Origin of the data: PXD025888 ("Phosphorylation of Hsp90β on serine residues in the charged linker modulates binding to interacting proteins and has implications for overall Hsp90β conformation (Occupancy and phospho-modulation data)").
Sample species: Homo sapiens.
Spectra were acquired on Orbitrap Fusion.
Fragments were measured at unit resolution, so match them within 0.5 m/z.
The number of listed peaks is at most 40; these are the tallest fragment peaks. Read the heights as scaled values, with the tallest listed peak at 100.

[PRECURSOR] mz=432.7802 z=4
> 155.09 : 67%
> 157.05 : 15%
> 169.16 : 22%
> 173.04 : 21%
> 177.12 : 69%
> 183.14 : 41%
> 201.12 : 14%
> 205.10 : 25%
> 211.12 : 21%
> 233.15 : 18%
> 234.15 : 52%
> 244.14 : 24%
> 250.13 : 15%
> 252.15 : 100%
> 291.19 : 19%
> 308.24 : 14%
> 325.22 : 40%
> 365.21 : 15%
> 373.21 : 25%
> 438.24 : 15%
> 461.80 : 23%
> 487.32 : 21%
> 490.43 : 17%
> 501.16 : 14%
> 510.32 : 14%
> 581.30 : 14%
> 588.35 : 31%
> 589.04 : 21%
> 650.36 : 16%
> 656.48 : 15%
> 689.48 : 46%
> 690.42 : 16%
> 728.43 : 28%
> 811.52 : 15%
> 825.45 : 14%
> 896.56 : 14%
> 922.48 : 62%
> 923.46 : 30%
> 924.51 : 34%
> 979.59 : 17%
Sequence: VGFLK(+8)PVGPK(+8)PINLPK(+8)
Est. probability: 99%
Molecular formula: C65[13C]18H138N14[15N]6O18
Calculated monoisotopic mass: 1727.0924 Da
Precursor error: -0.4 ppm
Intensity explained: 55%
Cleavages seen: 11 of 15
Protein: FYN-binding protein 1 (FYB1, O15117)
Order taken from the database: V1-G2, F3-L4, P11-N13
Fragment ions:
> 155.09 : 67% "y1"
> 157.05 : 15% "b2"
> 169.16 : 22% "?"
> 173.04 : 21% "?"
> 177.12 : 69% "?"
> 183.14 : 41% "y3++"
> 201.12 : 14% "?"
> 205.10 : 25% "?"
> 211.12 : 21% "?"
> 233.15 : 18% "?"
> 234.15 : 52% "y2-H2O"
> 244.14 : 24% "?"
> 250.13 : 15% "?"
> 252.15 : 100% "y2"
> 291.19 : 19% "?"
> 308.24 : 14% "y8+++"
> 325.22 : 40% "?"
> 365.21 : 15% "y3"
> 373.21 : 25% "?"
> 438.24 : 15% "y12+++"
> 461.80 : 23% "y8++"
> 487.32 : 21% "?"
> 490.43 : 17% "y9++"
> 501.16 : 14% "?"
> 510.32 : 14% "?"
> 581.30 : 14% "?"
> 588.35 : 31% "y11++"
> 589.04 : 21% "?"
> 650.36 : 16% "b6"
> 656.48 : 15% "y12++"
> 689.48 : 46% "y6"
> 690.42 : 16% "y6 isotope"
> 728.43 : 28% "?"
> 811.52 : 15% "?"
> 825.45 : 14% "y7"
> 896.56 : 14% "?"
> 922.48 : 62% "y8"
> 923.46 : 30% "y8 isotope"
> 924.51 : 34% "?"
> 979.59 : 17% "y9"